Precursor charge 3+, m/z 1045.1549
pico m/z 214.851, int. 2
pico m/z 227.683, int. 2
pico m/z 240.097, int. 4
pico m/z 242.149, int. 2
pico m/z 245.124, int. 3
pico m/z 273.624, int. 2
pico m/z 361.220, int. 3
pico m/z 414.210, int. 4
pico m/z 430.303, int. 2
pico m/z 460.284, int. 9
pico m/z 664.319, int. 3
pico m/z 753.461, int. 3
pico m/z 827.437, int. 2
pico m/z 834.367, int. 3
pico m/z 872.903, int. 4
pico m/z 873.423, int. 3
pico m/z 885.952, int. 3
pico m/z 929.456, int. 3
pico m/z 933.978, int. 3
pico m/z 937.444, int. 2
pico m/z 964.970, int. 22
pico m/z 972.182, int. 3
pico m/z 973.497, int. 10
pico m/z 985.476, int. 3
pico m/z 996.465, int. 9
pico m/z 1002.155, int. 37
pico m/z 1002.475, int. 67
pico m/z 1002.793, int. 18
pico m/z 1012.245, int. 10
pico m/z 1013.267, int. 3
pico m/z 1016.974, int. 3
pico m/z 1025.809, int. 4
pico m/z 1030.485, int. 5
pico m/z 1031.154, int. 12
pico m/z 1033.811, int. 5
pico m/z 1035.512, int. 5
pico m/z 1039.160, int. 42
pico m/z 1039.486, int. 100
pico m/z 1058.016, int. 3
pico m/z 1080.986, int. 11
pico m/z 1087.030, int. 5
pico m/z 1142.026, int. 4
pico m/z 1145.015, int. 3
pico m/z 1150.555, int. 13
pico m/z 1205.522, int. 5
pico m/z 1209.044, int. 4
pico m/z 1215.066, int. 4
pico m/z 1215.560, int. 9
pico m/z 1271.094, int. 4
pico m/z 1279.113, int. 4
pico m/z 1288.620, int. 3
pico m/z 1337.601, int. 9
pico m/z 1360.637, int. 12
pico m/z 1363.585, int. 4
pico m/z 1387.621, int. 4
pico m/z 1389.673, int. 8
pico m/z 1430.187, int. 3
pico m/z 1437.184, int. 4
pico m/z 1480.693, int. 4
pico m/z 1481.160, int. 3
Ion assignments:
y3 361.220
y4 460.284
y8 973.497
y10 1288.620
y11 1389.673
y14^2 885.952
y15^2 929.456
y16^2 964.970
y18^2 1058.016
y20^2 1150.555
y21^2 1215.066
y22^2 1279.113
y23^2 1360.637
b3 414.210
b6 834.367
b10 1205.522
b12 1363.585
b15^2 872.903
b18^2 1080.986
b19^2 1145.015
b20^2 1209.044
b22^2 1337.601
y2-NH3 245.124
y7-H2O 827.437
y20-NH3^2 1142.026
y24-NH3^2 1430.187
b2-H2O 240.097
p-H2O^3 1039.160
p-NH3^3 1039.486
y21^2 iso1 1215.560
Peptide candidates: {"EQRYQEQGGEASPQRTWEQQQEVVSR": 0.99}
Modified residues: none; Elemental formula: C130H201N43O48; Error: -5.8 ppm; Matched intensity: 58%; Protein match: Drebrin-like protein (DBNL, Q9UJU6); Protein positions: 221-246; Taxon: Homo sapiens; Residues whose order the peaks leave open: E1-R3, Q7-G8, G9-E10, P13-R15, W17-E18, Q21-E22, V24-R26

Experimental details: Source organism: Homo sapiens. Sample conditions: clinical group: rheumatoid arthritis; material: CD14+ monocytes; method: LC-MS/MS Q Exactive. Digest: trypsin. Acquired with HCD fragmentation.